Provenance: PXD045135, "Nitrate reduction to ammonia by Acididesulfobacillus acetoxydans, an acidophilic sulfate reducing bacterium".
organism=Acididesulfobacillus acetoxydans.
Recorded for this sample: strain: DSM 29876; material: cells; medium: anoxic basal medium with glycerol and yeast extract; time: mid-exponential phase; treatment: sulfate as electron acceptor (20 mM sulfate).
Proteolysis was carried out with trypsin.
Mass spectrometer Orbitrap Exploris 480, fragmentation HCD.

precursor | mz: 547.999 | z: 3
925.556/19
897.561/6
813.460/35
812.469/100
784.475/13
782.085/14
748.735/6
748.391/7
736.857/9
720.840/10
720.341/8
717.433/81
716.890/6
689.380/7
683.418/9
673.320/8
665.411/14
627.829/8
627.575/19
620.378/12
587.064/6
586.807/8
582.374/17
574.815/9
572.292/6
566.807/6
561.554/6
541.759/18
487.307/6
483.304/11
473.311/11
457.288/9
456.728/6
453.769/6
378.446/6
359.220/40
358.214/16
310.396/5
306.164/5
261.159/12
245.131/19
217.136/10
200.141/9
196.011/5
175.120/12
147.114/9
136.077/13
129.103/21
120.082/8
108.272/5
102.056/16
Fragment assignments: 102.056 -> imm E, 120.082 -> imm F, 129.103 -> y1-18, 136.077 -> b2^2, 147.114 -> y1, 217.136 -> internal PF-28, 245.131 -> internal PF, 261.159 -> y2, 358.214 -> internal IPF, 359.220 -> y6^2, 473.311 -> y4, 483.304 -> b4, 582.374 -> b5, 620.378 -> y5, 665.411 -> b6-18, 683.418 -> b6, 717.433 -> y6, 784.475 -> a7, 812.469 -> b7, 897.561 -> a8, 925.556 -> b8
Peptide candidates:
- NRIVVTEIPFLVNK | near certain, 99%
Matched intensity: 63%
Protein's organism: Acididesulfobacillus acetoxydans
Observed mass: 1640.975 Da
Order not shown by the fragments: N1-R2, I3-V4, L11-V12